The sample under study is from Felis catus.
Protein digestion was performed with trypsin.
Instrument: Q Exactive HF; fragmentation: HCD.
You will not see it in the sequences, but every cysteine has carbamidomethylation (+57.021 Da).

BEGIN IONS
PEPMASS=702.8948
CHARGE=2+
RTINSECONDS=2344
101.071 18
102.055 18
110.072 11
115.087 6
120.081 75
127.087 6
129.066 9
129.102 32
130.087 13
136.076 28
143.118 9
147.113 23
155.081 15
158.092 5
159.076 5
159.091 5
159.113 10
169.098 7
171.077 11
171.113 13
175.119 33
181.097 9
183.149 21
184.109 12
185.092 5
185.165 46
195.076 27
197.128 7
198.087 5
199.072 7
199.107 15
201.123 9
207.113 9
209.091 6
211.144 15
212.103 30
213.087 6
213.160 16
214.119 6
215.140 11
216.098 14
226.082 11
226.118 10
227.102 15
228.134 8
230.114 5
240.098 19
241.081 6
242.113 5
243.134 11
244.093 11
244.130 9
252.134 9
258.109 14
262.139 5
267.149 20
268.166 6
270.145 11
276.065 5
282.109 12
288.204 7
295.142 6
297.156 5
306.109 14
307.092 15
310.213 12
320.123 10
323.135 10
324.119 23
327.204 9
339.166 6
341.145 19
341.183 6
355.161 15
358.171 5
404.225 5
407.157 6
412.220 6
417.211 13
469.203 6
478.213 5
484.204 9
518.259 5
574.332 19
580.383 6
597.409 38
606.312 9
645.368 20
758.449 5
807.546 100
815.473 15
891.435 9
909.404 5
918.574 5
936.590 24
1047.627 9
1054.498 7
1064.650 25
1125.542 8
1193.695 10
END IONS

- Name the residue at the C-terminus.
  Arginine, symbol R.

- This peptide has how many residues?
  Residue count: 12.

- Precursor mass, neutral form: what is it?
  The neutral mass is 1403.775 Da, from (m/z − 1.00728) × 2.

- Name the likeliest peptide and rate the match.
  {"NPEQEPIPLVLR": 0.99}

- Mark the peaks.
  101.071 → imm(Q)
102.055 → imm(E)
158.092 → y1-NH3
175.119 → y1
184.109 → a2
195.076 → b2-NH3
212.103 → b2
288.204 → y2
310.213 → internal PLV
323.135 → b3-H2O
324.119 → b3-NH3
341.145 → b3
355.161 → internal PEQ
469.203 → b4
484.204 → internal PEQE
580.383 → y5-NH3
597.409 → y5
807.546 → y7
918.574 → y8-H2O
936.590 → y8
1047.627 → y9-NH3
1064.650 → y9
1193.695 → y10

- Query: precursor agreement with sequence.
  The deviation from the calculated m/z of 702.8959 is -1.6 ppm.

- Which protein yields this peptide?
  Rho GTPase activating protein 1 (ARHGAP1, A0ABI7XR39), residues 263 to 274.

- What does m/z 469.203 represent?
  mz=469.203; ion=b4; description=the first 4 residues (NPEQ), charge 1+

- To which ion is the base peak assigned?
  mz=807.546; ion=y7; description=the last 7 residues (PIPLVLR), charge 1+